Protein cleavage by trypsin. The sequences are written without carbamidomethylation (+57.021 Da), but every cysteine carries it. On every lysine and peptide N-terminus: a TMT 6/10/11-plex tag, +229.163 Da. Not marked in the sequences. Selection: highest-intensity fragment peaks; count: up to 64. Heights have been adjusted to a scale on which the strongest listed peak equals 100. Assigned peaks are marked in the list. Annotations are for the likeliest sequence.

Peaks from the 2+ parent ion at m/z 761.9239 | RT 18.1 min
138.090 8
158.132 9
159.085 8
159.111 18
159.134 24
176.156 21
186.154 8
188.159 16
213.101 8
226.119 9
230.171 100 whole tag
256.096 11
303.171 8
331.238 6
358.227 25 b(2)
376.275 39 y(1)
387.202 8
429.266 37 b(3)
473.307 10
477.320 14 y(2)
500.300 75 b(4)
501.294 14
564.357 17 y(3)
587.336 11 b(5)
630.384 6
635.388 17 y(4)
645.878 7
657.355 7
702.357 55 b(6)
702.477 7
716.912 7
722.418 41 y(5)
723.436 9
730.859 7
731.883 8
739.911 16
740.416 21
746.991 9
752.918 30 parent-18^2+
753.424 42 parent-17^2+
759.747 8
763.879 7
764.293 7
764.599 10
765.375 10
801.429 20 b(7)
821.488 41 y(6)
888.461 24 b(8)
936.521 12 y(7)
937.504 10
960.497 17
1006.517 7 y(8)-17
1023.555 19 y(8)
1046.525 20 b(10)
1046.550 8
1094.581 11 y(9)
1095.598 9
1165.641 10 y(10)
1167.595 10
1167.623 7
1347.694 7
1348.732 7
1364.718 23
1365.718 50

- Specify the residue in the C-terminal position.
  Lysine, symbol K.

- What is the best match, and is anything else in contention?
  GAAASDVSASTK
Chance of being right: 99%

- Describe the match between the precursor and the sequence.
  The calculated m/z is 761.9275, so the error is -4.7 ppm.

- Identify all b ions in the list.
  b2, b3, b4, b5, b6, b7, b8 and b10.